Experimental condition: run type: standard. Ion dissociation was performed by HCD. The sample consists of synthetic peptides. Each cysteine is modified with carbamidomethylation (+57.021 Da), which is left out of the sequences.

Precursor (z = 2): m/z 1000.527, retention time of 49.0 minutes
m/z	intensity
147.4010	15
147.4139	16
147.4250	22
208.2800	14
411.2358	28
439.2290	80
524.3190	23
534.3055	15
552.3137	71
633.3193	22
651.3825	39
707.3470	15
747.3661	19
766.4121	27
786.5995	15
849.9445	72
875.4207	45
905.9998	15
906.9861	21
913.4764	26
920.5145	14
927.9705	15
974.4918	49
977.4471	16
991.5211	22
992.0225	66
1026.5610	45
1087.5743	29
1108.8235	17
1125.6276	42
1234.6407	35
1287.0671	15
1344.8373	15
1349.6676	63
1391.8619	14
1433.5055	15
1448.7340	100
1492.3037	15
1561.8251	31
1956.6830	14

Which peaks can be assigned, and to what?
- 633.3193: y6
- 747.3661: y7
- 875.4207: y8
- 974.4918: y9
- 1087.5743: y10
- 1234.6407: y11
- 1349.6676: y12
- 1448.7340: y13
- 1561.8251: y14
- 849.9445: y15^2
- 439.2290: b4
- 552.3137: b5
- 651.3825: b6
- 766.4121: b7
- 913.4764: b8
- 1026.5610: b9
- 1125.6276: b10
- 534.3055: b5-H2O
- 411.2358: a4
- 524.3190: a5
- 991.5211: parent-H2O^2

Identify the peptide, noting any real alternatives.
TSLHIVDFLVQNSGNLDK [very high]

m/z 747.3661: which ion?
mz=747.3661; ion=y7; description=the last 7 residues (NSGNLDK), charge 1+